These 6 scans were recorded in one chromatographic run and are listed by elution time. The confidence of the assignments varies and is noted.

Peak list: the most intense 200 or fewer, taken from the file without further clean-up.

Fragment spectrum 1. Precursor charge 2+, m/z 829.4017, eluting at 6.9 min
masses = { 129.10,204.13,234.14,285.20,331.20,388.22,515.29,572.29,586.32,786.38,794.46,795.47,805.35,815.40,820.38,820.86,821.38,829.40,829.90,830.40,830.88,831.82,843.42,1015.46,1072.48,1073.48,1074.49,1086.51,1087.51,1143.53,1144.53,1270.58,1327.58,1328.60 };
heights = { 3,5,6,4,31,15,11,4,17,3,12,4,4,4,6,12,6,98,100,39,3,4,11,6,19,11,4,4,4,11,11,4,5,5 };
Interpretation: RKWAED[Carbamidomethyl]GGDAPSPSK
Confidence in the match: very weak, 30%
Next best: RKWAE[Carbamidomethyl]DGGDAPSPSK (very weak, 25%); RK[Carbamidomethyl]WAEDGGDAPSPSK (very weak, 10%); [Carbamidomethyl]-RKWAEDGGDAPSPSK (very weak, 5%); something unlisted (very weak, 30%)
These differ only in where the modification sits.
Identified fragments (best match):
prec^2+ iso1: 829.90
prec^2+: 829.40
prec^2+ iso2: 830.40
y3: 331.20
b9: 1072.48
y6: 586.32
y5: 515.29
b6: 843.42
b9 iso1: 1073.48
b10: 1143.53
b10 iso1: 1144.53
y2: 234.14
b12: 1327.58
b9 iso2: 1074.49
b2: 285.20
y9: 815.40
y1-H2O: 129.10

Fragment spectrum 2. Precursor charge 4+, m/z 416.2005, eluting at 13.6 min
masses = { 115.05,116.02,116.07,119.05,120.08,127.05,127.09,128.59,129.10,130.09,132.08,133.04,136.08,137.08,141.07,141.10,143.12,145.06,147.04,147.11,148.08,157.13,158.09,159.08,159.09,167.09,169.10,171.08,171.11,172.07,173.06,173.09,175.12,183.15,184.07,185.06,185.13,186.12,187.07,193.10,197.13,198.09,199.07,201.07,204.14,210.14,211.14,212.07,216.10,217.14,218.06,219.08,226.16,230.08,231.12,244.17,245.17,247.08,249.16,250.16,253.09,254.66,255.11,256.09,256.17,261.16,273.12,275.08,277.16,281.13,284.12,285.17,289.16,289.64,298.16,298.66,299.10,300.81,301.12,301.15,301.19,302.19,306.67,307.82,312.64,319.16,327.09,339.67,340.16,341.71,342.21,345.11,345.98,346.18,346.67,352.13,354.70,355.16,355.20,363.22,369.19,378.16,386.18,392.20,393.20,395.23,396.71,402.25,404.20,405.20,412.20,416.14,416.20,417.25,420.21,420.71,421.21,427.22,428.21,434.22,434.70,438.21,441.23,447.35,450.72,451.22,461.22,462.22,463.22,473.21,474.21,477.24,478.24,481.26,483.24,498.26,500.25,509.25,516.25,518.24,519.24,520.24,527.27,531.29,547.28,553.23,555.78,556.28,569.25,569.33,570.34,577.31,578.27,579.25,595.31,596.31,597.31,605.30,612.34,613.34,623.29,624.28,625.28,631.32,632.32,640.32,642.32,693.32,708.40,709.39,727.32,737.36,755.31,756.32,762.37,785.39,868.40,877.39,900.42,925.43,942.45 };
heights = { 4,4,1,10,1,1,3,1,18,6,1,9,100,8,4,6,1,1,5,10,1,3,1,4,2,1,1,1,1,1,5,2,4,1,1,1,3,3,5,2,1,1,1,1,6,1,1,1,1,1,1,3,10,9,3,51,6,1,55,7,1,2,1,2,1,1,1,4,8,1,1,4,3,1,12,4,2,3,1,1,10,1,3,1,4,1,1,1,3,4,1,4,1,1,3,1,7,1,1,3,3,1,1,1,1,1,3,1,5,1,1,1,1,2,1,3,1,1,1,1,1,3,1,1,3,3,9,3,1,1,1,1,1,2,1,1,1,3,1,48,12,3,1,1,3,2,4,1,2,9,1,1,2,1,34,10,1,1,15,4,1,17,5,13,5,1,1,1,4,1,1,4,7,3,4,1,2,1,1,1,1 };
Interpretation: YIADK[Carboxymethyl]HNMLGGC[Carbamidomethyl]PK
Confidence in the match: moderate, 70%
Next best: something unlisted (very weak, 30%)
Identified fragments:
Y immonium: 136.08
a2: 249.16
y2: 244.17
y5: 518.24
y1-H2O: 129.10
y6: 631.32
y5 iso1: 519.24
y2-H2O: 226.16
y1: 147.11
C(cam) immonium: 133.04
y4: 461.22
b2: 277.16
Y immonium iso1: 137.08
a2 iso1: 250.16
y2 iso1: 245.17
y1-NH3: 130.09
int AD: 187.07
y3: 404.20
int AD-CO: 159.08
y7: 762.37
int GGC[Carbamidomethyl]: 275.08
int GG: 115.05
int IA: 185.13
int IA-CO: 157.13
y4 iso1: 462.22
b7^2+: 450.72
b7^2+ iso1: 451.22
int K[Carboxymethyl]HN: 438.21
b7^3+: 300.81
int DK[Carboxymethyl]HN: 553.23
int K[Carboxymethyl]HNM: 569.25
y3 iso1: 405.20
y4 iso2: 463.22
prec^4+: 416.20
int LG-CO: 143.12
y12^2+: 693.32
b7: 900.42
y13^3+: 500.25
int GC[Carbamidomethyl]: 218.06
int LG: 171.11
y3-H2O: 386.18

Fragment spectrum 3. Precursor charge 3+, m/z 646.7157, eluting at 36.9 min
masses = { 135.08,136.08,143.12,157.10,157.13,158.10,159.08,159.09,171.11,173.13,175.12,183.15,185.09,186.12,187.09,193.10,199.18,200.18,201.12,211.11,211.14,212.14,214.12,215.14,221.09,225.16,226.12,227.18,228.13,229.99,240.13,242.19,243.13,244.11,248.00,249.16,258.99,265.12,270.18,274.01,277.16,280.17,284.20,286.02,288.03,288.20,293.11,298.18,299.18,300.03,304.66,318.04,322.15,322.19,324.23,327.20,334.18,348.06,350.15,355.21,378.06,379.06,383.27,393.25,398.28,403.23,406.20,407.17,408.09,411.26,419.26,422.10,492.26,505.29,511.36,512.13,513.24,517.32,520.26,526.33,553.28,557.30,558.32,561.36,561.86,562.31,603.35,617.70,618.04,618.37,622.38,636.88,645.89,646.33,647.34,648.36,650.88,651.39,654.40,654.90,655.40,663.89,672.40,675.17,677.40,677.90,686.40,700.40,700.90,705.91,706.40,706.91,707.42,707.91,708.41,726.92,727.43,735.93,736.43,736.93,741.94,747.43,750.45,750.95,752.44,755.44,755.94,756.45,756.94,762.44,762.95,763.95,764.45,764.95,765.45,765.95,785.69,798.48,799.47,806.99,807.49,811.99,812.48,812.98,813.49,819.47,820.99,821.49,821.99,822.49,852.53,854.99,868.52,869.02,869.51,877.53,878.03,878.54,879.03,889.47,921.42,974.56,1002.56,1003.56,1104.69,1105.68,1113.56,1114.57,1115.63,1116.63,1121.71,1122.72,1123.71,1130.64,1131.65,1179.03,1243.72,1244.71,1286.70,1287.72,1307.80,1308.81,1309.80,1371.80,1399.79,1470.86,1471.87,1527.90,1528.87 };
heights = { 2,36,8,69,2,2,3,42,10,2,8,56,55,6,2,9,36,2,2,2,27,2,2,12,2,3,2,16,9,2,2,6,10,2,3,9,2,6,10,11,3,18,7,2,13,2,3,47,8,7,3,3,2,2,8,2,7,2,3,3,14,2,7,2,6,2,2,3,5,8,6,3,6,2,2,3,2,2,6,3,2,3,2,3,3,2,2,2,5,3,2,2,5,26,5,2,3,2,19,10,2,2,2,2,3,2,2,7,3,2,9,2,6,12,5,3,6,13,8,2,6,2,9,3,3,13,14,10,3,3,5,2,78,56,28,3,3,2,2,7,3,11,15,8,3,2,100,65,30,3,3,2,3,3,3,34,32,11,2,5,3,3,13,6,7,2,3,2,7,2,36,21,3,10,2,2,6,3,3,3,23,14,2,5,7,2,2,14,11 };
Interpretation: SPILGYWKIKGLVQPT[Dehydrated]R
Confidence in the match: strong, 85%
Next best: something unlisted (very weak, 15%)
Elemental formula: C93H148N24O21
Explained intensity: 72%
Source protein: Glutathione S-transferase class-mu 26 kDa isozyme (P08515)
Organism: Schistosoma japonicum
Identified fragments:
y14^2+: 820.99
y13^2+: 764.45
a2: 157.10
y14^2+ iso1: 821.49
int PI-CO: 183.15
y13^2+ iso1: 764.95
b2: 185.09
b3: 298.18
W immonium: 159.09
y10: 1121.71
Y immonium: 136.08
int IL-CO: 199.18
y15^2+: 877.53
y15^2+ iso1: 878.03
y14^2+ iso2: 821.99
y13^2+ iso2: 765.45
int PI: 211.14
y11: 1307.80
y10 iso1: 1122.72
y11^2+: 654.40
b3-H2O: 280.17
int IL: 227.18
y14-H2O^2+ iso1: 812.48
y13-NH3^2+: 755.94
y11 iso1: 1308.81
y13-H2O^2+: 755.44
y12^2+: 735.93
y15^2+ iso2: 878.54
y14-H2O^2+: 811.99
a3: 270.18
int LG: 171.11
y11^2+ iso1: 654.90
int VQ: 228.13
int GY-CO: 193.10
y12^2+ iso1: 736.43
y14-H2O^2+ iso2: 812.98
b4: 411.26
y1: 175.12
int PIL: 324.23
b3 iso1: 299.18
int LG-CO: 143.12
int LGY: 334.18
int ILG: 284.20
a4: 383.27
y10-NH3: 1104.69
int LGYW: 520.26
b11: 1243.72
int KI: 242.19
int KGLV: 398.28
y12-NH3^2+: 727.43
int KG: 186.12
y10^2+: 561.36
y15-H2O^2+ iso1: 869.02
b11 iso1: 1244.71
y15-H2O^2+: 868.52
y3: 355.21
y7: 752.44
y12-H2O^2+: 726.92
y14^2+ iso3: 822.49
int YW: 350.15
y10^2+ iso1: 561.86
y13^2+ iso3: 765.95
int GYW: 407.17
a2 iso1: 158.10
y12: 1470.86
y12^2+ iso2: 736.93
int YW-CO: 322.15
y12 iso1: 1471.87
b4-H2O: 393.25
y11^2+ iso2: 655.40
y16^3+: 617.70
int IL-CO iso1: 200.18
int QP: 226.12
int GY: 221.09

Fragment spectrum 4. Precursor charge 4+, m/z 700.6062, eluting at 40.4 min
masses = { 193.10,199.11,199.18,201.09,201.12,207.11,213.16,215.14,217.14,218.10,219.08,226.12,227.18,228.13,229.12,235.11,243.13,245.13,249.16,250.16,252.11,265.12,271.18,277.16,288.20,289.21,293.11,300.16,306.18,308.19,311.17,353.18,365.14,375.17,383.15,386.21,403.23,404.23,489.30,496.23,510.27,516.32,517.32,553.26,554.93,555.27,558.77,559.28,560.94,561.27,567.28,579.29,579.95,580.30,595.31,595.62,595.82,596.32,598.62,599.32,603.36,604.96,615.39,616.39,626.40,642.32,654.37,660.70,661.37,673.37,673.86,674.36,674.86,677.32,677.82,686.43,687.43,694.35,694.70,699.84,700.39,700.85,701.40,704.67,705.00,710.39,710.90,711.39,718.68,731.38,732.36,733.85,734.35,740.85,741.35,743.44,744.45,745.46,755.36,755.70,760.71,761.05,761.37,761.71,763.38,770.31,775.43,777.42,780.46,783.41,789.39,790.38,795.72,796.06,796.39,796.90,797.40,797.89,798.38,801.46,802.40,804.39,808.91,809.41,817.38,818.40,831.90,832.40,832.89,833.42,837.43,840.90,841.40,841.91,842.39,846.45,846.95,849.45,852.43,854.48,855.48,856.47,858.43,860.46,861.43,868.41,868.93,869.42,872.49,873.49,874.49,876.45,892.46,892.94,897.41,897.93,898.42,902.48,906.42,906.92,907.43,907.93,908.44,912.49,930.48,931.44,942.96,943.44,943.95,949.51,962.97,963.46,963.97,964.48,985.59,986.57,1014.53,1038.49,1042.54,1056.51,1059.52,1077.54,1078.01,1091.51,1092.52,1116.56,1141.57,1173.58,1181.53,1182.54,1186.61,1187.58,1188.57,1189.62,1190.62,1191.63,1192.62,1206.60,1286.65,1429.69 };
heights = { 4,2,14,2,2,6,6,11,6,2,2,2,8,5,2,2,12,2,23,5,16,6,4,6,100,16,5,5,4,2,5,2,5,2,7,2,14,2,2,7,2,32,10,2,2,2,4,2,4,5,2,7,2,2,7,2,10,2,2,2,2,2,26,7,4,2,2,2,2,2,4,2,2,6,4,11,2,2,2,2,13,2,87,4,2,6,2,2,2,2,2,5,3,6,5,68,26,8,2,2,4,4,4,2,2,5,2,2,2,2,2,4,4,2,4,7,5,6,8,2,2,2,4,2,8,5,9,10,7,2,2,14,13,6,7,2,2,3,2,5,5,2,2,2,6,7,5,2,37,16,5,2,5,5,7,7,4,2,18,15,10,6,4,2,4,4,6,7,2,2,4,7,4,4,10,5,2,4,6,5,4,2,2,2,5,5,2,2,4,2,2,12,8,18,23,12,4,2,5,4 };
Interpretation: HNMLGGC[Carbamidomethyl]PKERAEISMLEGAVLDIR via the M+3 peak
Confidence in the match: very strong, 99%
Elemental formula: C117H198N36O37S3
Explained intensity: 48%
Source protein: Glutathione S-transferase class-mu 26 kDa isozyme (P08515)
Organism: Schistosoma japonicum
Identified fragments:
y2: 288.20
y7: 743.44
y8: 872.49
y4: 516.32
y7 iso1: 744.45
y5: 615.39
b16^2+: 906.42
y8 iso1: 873.49
y2 iso1: 289.21
b2: 252.11
b16^2+ iso1: 906.92
y3: 403.23
b15^2+: 840.90
b15^2+ iso1: 841.40
int EI: 243.13
int EI-CO: 215.14
y6: 686.43
b16^2+ iso2: 907.43
b15-H2O^2+ iso1: 832.40
y4 iso1: 517.32
b15-H2O^2+: 831.90
y5 iso1: 616.39
b15-H2O^2+ iso2: 832.89
b4: 496.23
b16-H2O^2+: 897.41
b3: 383.15
b16^2+ iso3: 907.93
b15^2+ iso2: 841.91
b13^2+: 740.85
int ML-CO: 217.14
int VL: 213.16
int LEG: 300.16
y8-H2O iso1: 855.48
b3-H2O: 365.14
y8 iso2: 874.49
y8-H2O: 854.48
b13^2+ iso1: 741.35
b15^3+ iso1: 561.27
int LGG: 228.13
b7: 770.31
y2-NH3: 271.18
b15^3+: 560.94
b17^2+: 962.97
int LD: 229.12
int IS: 201.12
y6 iso1: 687.43
int ML: 245.13
y11-NH3: 1186.61
b20^2+: 1091.51
y5^2+: 308.19
int AE: 201.09
b17^3+: 642.32
b5: 553.26
y3 iso1: 404.23
int SM: 219.08
y3-NH3: 386.21

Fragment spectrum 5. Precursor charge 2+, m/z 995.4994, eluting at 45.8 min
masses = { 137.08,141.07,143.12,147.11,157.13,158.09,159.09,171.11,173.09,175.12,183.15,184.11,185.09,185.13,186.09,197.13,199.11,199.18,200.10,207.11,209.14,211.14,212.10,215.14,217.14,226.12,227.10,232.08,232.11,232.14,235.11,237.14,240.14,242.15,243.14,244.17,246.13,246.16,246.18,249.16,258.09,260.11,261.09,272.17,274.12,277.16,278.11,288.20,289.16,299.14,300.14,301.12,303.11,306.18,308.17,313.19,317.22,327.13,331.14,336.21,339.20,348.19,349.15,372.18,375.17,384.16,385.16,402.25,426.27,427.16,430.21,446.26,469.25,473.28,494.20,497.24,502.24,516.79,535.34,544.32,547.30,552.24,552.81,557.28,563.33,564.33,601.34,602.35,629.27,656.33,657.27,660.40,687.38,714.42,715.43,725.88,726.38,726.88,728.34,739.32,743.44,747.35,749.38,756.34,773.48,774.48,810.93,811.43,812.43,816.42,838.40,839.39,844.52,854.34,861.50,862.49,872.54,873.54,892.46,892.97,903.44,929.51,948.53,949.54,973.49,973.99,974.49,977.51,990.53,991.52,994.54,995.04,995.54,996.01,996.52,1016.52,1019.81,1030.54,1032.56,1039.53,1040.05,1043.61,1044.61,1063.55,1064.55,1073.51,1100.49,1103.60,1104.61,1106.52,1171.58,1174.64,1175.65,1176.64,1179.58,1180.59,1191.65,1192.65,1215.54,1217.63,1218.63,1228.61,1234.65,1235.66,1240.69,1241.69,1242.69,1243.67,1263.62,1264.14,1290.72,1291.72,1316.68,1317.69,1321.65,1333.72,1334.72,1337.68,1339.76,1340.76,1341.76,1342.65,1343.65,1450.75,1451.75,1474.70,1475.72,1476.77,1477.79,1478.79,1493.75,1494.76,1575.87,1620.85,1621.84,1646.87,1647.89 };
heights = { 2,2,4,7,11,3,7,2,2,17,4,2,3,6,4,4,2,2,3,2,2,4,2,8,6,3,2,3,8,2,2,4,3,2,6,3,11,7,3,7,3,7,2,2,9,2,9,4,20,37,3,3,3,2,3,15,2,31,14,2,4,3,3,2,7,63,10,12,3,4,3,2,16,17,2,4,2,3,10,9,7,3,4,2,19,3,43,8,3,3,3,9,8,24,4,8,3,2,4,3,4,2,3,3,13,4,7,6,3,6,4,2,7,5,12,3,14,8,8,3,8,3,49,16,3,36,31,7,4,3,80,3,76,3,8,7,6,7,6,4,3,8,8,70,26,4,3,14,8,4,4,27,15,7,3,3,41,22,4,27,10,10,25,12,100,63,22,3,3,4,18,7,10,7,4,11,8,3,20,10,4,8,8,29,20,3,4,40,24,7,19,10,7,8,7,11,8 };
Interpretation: unidentified

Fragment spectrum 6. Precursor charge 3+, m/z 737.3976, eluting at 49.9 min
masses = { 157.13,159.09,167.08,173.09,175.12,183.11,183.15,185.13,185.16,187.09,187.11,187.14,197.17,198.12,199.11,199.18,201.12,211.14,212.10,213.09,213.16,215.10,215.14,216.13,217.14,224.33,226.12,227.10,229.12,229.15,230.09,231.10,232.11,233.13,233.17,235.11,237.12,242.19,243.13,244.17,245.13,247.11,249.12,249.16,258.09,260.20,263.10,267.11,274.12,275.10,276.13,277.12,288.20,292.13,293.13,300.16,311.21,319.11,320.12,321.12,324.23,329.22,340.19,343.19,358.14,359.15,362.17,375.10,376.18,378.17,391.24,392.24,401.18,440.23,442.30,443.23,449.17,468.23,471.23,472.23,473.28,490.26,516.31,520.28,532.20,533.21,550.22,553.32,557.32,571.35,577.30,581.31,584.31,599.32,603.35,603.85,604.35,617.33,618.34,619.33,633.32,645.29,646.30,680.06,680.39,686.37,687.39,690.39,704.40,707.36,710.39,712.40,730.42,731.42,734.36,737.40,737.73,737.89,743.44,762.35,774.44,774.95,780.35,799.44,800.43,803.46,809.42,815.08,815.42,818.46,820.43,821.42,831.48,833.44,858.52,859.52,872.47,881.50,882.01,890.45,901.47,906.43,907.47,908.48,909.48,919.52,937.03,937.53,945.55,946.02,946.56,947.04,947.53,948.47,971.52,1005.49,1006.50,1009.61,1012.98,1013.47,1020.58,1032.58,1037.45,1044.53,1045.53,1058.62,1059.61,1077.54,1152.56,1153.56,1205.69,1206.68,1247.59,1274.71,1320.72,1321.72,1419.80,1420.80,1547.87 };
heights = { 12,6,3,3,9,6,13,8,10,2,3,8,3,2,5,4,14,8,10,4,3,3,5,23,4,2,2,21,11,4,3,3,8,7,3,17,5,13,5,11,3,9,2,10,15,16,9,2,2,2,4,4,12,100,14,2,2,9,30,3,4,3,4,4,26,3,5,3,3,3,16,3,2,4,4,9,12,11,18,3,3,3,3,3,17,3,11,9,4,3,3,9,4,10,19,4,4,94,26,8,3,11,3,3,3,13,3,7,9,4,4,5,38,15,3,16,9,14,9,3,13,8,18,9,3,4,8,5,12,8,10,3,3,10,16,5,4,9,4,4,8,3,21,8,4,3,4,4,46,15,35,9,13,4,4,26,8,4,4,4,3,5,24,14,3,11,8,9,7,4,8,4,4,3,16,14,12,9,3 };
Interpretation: [Carbamidomethyl]-DFETLKVDFLSKLPEMLK
Confidence in the match: weak, 55%
Next best: D[Carbamidomethyl]FETLKVDFLSKLPEMLK (very weak, 15%); something unlisted (very weak, 30%)
These differ only in where the modification sits.
Identified fragments (best match):
a2: 292.13
y5: 617.33
y8: 945.55
y6: 730.42
y8 iso1: 946.56
b2: 320.12
y5 iso1: 618.34
int PEM: 358.14
b8: 1005.49
int SK: 216.13
int PE: 227.10
y10^2+: 603.35
int LPEM: 471.23
int DF-CO: 235.11
b4-H2O: 532.20
y2: 260.20
y3: 391.24
prec^3+: 737.40
y11: 1320.72
y7: 858.52
y6 iso1: 731.42
y16^2+: 946.02
y11 iso1: 1321.72
int LS: 201.12
a2 iso1: 293.13
int LP-CO: 183.15
y2-H2O: 242.19
y13^2+: 774.44
b3: 449.17
y12: 1419.80
y9: 1058.62
b5-H2O: 645.29
b4: 550.22
y5-H2O: 599.32
y12 iso1: 1420.80
y15^2+: 881.50
prec^3+ iso1: 737.73
int DF: 263.10
y13^2+ iso1: 774.95
b15-H2O^2+: 901.47
int LP: 211.14
y10: 1205.69
int TL-CO: 187.14
b9: 1152.56
int LS-H2O: 183.11
int VDF: 362.17
y6-H2O: 712.40
int TL: 215.14
int PE-CO: 199.11
y12^2+: 710.39
y16-NH3^2+: 937.53
b9 iso1: 1153.56
b7: 890.45
y15^2+ iso1: 882.01
int FE: 277.12
int TLKV: 442.30
y10^2+ iso1: 603.85
int ML-CO: 217.14
int ET-H2O: 213.09
y16-H2O^2+: 937.03
int LPE: 340.19
y13: 1547.87
b4-H2O iso1: 533.21
y8^2+: 473.28
int ET: 231.10
b10^2+: 633.32
int VD: 215.10
int DFL: 376.18
int ML: 245.13
int PEM iso1: 359.15
int LPEM iso1: 472.23
int LSK: 329.22
y3 iso1: 392.24
int KVDF: 490.26
b2 iso1: 321.12
int VD-CO: 187.11
y4: 520.28
int FE-CO: 249.12
int SK-H2O: 198.12
int LSK-H2O: 311.21

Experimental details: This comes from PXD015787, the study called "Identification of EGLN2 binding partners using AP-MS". The sample derives from Homo sapiens. GST pull-down from cell lysates; proteins reduced, alkylated and trypsin-digested overnight; peptides desalted and analysed by nanoLC-MS/MS on Easy nLC 1000 coupled to Q Exactive HF. Sample details: material: cell lysate GST pull-down; extract: GST affinity purification, tryptic peptides. Proteins were digested with trypsin. Frag. method: HCD.